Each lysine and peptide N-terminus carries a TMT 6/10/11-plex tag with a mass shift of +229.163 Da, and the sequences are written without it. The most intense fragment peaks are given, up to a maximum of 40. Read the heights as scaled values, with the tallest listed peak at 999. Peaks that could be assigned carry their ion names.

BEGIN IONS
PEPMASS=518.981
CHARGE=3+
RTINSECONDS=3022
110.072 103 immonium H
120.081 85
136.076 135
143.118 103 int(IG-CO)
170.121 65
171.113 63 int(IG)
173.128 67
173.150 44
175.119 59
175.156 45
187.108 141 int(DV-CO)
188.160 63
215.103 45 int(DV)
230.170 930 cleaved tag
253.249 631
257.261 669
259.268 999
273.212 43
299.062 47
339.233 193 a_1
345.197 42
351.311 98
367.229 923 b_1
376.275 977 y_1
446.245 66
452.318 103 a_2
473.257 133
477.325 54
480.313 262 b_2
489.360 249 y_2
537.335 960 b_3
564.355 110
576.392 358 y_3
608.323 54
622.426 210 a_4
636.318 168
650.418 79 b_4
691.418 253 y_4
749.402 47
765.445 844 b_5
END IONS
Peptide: HIGIDVN[Deamidated]SIK (almost certain)
Modifications: deamidation on N7
Calculated monoisotopic mass: 1553.9183 Da
Matched intensity: 65%
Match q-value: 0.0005
Order not shown by the fragments: none

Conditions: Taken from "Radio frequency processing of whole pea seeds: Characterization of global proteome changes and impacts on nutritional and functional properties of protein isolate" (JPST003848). Sample: Lathyrus oleraceus subsp. oleraceus. Sample details: material: seed protein isolate. For digestion, trypsin was used. Recorded on Q Exactive.